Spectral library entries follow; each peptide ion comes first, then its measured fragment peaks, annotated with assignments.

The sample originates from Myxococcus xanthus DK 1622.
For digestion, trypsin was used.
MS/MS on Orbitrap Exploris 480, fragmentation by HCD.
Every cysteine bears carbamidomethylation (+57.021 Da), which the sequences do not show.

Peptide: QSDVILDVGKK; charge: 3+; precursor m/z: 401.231
256.1653 6
273.6656 4 y5²⁺
285.1942 4 int VGK
302.1361 3 int SDV
303.2042 11
313.1148 7 b3-H2O
314.0981 5 b3-NH3
330.2086 9 y6²⁺
331.1261 6 b3
332.2291 17 y3
336.2035 3
371.1949 4
384.1880 3
385.1700 15
386.7503 9 y7²⁺
395.2281 4 precursor-H2O³⁺
395.5575 5 precursor-NH3³⁺
412.1827 22 b4-H2O
413.1696 13 b4-NH3
418.2371 3
430.1925 15 b4
431.2978 24 y4
432.2422 10
436.2862 3 y8²⁺
493.8007 3 y9²⁺
521.2720 8
525.2625 13 b5-H2O
526.2539 6 b5-NH3
528.3092 5 y5-H2O
543.2778 6 b5
545.3306 12
546.3259 55 y5
552.2847 4
591.3217 4
616.3668 90
659.4100 41 y6
670.3877 3
687.4037 100
753.3858 4 b7-H2O
772.4935 12 y7
Confidence in the match: almost certain

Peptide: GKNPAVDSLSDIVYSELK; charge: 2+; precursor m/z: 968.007
260.1958 16 y2
282.1543 13 b3-H2O
283.1399 30 b3-NH3
300.1667 58 b3
382.2066 9 int NPAV
383.1957 7 int PAVD
468.2579 11 b5
476.2723 17 y4
550.3004 8 b6-NH3
567.3269 25 b6
639.3347 30 y5
682.3524 11 b7
738.4067 16 y6
773.3564 9
818.4274 44 y15²⁺
844.4074 9
851.4874 15 y7
875.4623 15
875.9524 13
882.4578 9 b9
949.4749 11
950.4897 10
958.4434 11
958.9924 16 precursor-H2O²⁺
959.4932 27 precursor-NH3²⁺
997.5155 9
1053.5426 29 y9
1071.5347 14
1166.6193 14 y10
1170.5862 11
1197.6105 8 b12
1253.6639 38 y11
1263.6591 7
1296.6824 12 b13
1317.6514 14
1368.6931 80 y12
1467.7568 34 y13
1538.8081 13 y14
1635.8540 100 y15
1749.8909 10 y16
Confidence in the match: almost certain

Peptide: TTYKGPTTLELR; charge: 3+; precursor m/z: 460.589
269.1066 27
288.2023 13 y2
290.1462 15
292.1659 7
345.2221 6
400.2582 6
417.2455 17 y3
430.2083 4
433.2401 4
439.2137 5
442.2845 6
442.7513 45
497.2185 10
500.2660 10
507.7968 9 y9²⁺
516.2380 14
530.3317 11 y4
546.2896 5
556.8065 70
589.3305 11 y10²⁺
593.3054 5
603.7957 6
610.3033 5
613.3152 4
622.3266 100
623.3378 8
631.3776 11 y5
639.8513 7 y11²⁺
655.3176 4
680.3388 7
710.3859 4
750.4100 6
751.3828 6
761.4246 4
808.3953 10
829.4780 4 y7
886.4974 27 y8
938.4961 5
982.4952 5
1069.5281 7
Confidence in the match: almost certain

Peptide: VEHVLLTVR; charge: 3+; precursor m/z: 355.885
256.1659 7
260.1965 46
267.1089 25 int EH
274.1874 27 y2
275.6708 26
285.0096 40
286.1217 25
288.2035 14
304.1312 13
320.1628 6
320.6878 9
324.1975 31
335.1700 7
341.1520 9
346.6935 14
348.1658 14 b3-H2O
366.1768 70 b3
375.2352 91 y3
391.2385 16
394.1712 6
401.2881 9
419.2686 9 y7²⁺
450.2393 7
465.2464 37 b4
470.3092 8 y4-H2O
474.7875 12 y8-H2O²⁺
479.2626 10 int EHVL
483.7911 9 y8²⁺
488.3188 50 y4
491.7647 7
492.2848 97
514.2979 7
545.3106 24
563.3220 100
574.3344 16
578.3298 25 b5
583.3898 6 y5-H2O
601.4033 32 y5
602.3978 8
700.4689 30 y6
Confidence in the match: almost certain

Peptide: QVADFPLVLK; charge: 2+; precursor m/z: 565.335
260.1968 33 y2
281.1627 5 b3-H2O
282.1435 10 b3-NH3
285.2035 5 y5²⁺
299.1740 5 b3
304.1617 10
310.2126 14 int PLV
320.6583 5
344.1970 8
351.1663 11
358.7390 6 y6²⁺
359.2679 14 y3
385.2286 11
396.1878 11 b4-H2O
397.1729 26 b4-NH3
423.2970 5 int PLVL
441.7715 6
543.2571 12 b5-H2O
544.2490 9
556.3295 100 precursor-H2O²⁺
569.4022 66 y5
572.3093 5
573.3242 41
643.3473 9
648.3061 16
672.3942 6
705.3499 5
716.4702 55 y6
753.3925 20 b7-H2O
761.3955 11
761.8889 11
769.4464 68
800.4323 5
831.4975 37 y7
852.4633 19 b8-H2O
882.5277 14
902.5352 84 y8
965.5413 8 b9-H2O
992.4583 5
1001.6014 8 y9
Confidence in the match: almost certain